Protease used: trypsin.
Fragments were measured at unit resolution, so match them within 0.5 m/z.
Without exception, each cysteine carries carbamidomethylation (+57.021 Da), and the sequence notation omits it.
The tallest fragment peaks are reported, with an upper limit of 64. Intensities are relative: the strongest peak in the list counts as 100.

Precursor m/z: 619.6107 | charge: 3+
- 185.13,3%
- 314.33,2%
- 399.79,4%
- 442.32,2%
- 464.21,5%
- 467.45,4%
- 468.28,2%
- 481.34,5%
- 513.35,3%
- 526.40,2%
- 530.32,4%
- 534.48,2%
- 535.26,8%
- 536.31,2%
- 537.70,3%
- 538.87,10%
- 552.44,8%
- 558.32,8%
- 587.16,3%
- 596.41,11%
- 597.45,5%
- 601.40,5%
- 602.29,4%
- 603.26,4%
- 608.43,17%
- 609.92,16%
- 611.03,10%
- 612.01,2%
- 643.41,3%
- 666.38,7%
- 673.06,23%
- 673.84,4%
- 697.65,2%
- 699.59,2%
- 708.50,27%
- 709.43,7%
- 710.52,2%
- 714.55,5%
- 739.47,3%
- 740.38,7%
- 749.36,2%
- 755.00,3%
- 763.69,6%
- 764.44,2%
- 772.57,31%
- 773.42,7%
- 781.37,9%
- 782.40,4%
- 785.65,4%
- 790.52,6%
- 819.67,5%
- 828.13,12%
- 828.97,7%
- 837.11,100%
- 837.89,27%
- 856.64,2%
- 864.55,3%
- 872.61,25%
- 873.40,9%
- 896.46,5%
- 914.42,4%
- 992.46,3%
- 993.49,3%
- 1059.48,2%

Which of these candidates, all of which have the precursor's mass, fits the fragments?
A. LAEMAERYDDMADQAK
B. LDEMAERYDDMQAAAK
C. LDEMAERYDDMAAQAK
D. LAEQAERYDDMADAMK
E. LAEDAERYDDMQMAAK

Choice D, LAEQAERYDDMADAMK.

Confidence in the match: very high
Explained peaks: y4 at 464.21, y5 at 535.26, y6 at 666.38, y7 at 781.37, y8 at 896.46, y9 at 1059.48, y10++ at 608.43, y11++ at 673.06, y12++ at 708.50, y13++ at 772.57, y14++ at 837.11, y15++ at 872.61, b2 at 185.13, b3 at 314.33, b4 at 442.32, b5 at 513.35, b8++ at 481.34, b9++ at 538.87, b10++ at 596.41, b13++ at 755.00, b14++ at 790.52, y14-H2O++ at 828.13, y5 isotope at 536.31, y7 isotope at 782.40